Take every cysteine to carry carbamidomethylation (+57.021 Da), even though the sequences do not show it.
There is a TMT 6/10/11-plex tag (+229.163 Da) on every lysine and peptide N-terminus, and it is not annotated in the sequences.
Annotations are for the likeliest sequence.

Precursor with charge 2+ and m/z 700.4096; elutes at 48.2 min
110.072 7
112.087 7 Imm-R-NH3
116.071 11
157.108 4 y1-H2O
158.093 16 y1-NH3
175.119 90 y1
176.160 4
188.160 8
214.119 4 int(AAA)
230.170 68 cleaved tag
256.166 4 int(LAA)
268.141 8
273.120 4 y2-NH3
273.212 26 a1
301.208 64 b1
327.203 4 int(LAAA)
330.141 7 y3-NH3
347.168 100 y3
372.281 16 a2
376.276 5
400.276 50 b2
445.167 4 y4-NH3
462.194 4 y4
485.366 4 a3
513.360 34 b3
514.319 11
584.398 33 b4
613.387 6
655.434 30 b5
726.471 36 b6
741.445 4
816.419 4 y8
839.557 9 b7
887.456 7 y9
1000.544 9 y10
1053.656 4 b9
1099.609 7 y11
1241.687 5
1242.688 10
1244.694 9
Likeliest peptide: AVLAAAIVDGDR
Confidence in the match: confident, 99%
Lower-ranked matches: none close
Mods: only the fixed ones
Elemental formula: C58[13C]4H107N16[15N]O19
Calculated monoisotopic mass: 1398.8034 Da
Intensity explained: 88%
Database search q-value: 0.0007
Source protein: Serine/threonine-protein kinase MRCK beta (Cdc42bpb, Q7TT50)
Residues whose order the peaks leave open: G10-D11

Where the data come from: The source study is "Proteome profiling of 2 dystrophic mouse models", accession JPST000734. The sample is from Mus musculus. The proteins had been digested by trypsin. Peptides were fragmented with HCD and the spectra were recorded on Q Exactive.